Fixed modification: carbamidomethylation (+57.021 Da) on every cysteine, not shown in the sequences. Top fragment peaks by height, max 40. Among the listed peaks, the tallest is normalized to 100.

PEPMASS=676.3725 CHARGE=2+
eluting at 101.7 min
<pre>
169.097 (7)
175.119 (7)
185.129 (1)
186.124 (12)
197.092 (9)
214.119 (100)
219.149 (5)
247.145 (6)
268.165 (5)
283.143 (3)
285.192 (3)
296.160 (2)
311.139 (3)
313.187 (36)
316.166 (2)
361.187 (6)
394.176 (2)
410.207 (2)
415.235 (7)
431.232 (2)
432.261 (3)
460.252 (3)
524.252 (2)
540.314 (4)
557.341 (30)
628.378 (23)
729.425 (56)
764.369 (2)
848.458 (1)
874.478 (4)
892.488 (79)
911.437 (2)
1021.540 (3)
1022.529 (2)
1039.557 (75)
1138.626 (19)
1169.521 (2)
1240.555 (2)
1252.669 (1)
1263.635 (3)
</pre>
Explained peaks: y(1) +R 175.119; y(5) 557.341; y(6) +A 628.378; y(7) +T 729.425; y(8) +Y 892.488; y(9) +F 1039.557; y(10) +V 1138.626; y(11) +N 1252.669; b(2) +VN 214.119; b(3) +V 313.187; b(4) +F 460.252; y(5)-17 540.314; y(8)-18 874.478; y(9)-18 1021.540; y(9)-17 1022.529; b(2)-17 197.092; b(3)-17 296.160; a(2) 186.124; a(3) 285.192; a(4) 432.261; int(AP) 169.097; int(AI) 185.129; int(VF-28) 219.149; int(VF) 247.145; int(FY-28) 283.143; int(FY) 311.139; int(NVF) 361.187; int(VFY) 410.207; int(NVFY) 524.252
Rank 1: VNVFYTAPTAIR
Match probability: 0.99
Runners-up: none found
PTMs: none | Precursor error: +0.6 ppm | Explained intensity: 95% | Precursor neutral mass: 1350.730 Da | Residues whose order the peaks leave open: P8-I11

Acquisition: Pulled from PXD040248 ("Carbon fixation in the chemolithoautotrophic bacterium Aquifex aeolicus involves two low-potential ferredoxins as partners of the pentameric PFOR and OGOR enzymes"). Sample species: Aquifex aeolicus. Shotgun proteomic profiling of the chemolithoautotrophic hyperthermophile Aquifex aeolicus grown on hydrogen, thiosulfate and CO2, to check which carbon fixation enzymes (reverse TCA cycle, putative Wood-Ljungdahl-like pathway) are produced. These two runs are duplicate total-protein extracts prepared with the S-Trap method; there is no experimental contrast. Sample details: strain: VF5; material: cells; medium: SME mineral medium with H2/CO2 and thiosulfate; time: late exponential phase; extract: soluble fraction. The peptides result from digestion with trypsin. Which instrument and fragmentation? Q Exactive and HCD.